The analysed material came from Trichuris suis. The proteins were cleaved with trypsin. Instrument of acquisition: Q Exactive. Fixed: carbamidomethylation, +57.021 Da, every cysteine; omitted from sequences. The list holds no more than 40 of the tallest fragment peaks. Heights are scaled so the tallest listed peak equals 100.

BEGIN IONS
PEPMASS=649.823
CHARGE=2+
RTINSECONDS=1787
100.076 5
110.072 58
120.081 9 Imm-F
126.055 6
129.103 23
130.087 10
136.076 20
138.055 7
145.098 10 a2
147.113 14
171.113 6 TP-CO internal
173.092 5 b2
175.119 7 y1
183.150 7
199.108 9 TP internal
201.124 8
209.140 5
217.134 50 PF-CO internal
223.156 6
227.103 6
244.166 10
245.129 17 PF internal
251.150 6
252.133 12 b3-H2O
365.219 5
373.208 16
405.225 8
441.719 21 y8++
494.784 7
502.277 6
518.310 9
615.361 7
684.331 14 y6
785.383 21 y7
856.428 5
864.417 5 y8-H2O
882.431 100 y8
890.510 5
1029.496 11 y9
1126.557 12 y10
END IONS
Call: ATPFPTSSFTSR, 99%
Modified residues: none; Explained intensity: 55%; Bond coverage: 6 of 11; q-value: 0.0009; Taxon: Trichuris suis; Measured neutral mass: 1297.631 Da